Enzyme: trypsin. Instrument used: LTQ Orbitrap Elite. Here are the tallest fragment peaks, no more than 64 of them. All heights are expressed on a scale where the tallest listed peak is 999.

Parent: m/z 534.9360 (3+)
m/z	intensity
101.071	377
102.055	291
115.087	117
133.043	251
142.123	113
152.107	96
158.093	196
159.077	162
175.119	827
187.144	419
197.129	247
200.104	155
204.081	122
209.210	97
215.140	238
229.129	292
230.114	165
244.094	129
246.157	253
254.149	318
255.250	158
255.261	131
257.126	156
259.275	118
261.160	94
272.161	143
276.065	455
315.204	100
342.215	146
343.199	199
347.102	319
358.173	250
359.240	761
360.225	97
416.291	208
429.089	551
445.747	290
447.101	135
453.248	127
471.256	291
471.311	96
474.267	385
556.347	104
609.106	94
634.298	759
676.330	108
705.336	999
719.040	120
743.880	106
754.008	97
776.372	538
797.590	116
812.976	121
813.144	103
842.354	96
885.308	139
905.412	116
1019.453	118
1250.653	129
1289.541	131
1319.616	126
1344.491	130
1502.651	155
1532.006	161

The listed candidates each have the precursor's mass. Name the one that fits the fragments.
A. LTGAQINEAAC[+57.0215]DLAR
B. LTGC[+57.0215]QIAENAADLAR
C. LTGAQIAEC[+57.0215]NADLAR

A. Matching b and y ions: 13 for A, 6 for B and 9 for C.

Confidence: firm, 99%
What each peak is: 175.119: y1; 246.157: y2; 359.240: y3; 474.267: y4; 634.298: y5; 705.336: y6; 776.372: y7; 905.412: y8; 1019.453: y9; 215.140: b2; 272.161: b3; 343.199: b4; 471.256: b5; 158.093: y1-NH3; 229.129: y2-NH3; 342.215: y3-NH3; 197.129: b2-H2O; 254.149: b3-H2O; 453.248: b5-H2O; 187.144: a2; 315.204: a4; 159.077: int TG; 200.104: int AQ; 230.114: int TGA; 244.094: int NE; 257.126: int GAQ; 276.065: int C[+57.0215]D; 347.102: int AC[+57.0215]D; 358.173: int TGAQ; 101.071: imm(Q); 102.055: imm(E); 133.043: imm(C(cam))